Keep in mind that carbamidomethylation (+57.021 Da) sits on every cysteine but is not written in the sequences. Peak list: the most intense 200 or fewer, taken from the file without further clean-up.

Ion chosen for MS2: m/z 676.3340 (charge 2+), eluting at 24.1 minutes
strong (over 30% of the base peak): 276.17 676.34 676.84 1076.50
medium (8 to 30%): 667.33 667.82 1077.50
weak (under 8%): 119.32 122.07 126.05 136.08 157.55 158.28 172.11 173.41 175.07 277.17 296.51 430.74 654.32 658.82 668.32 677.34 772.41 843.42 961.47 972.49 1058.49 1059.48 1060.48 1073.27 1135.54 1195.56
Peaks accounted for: 136.08: Y immonium, 172.11: a2, 276.17: y2, 277.17: y2 13C, 430.74: y7 2+, 667.33: p-H2O 2+, 667.82: p-NH3 2+, 668.32: p-NH3 2+ 13C, 676.34: p 2+, 676.84: p 2+ 13C, 677.34: p 2+ 13C2, 772.41: y6-NH3, 843.42: y7-NH3, 961.47: b8, 972.49: y8-NH3, 1058.49: b9-H2O, 1059.48: b9-NH3, 1060.48: b9-NH3 13C, 1076.50: b9, 1077.50: b9 13C, 1135.54: y9-NH3
Proposed peptide: QAYEALREDTR - 90%
Theoretical neutral mass: 1350.6528 Da
Mass error: +0.5 ppm
Intensity explained: 96%
Backbone bonds with an ion: 3 of 10
Source protein: Cell wall synthesis protein Wag31 (FEAC_18950, A0A0D8FTG4)
Measured neutral mass: 1350.653 Da

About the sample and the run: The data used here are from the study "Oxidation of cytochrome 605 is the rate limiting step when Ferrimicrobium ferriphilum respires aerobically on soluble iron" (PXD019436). The sample is from Ferrimicrobium acidiphilum DSM 19497. Recorded for this sample: strain: DSM 19497; material: cells. The protease here was trypsin. MS/MS on Orbitrap Fusion, fragmentation by HCD.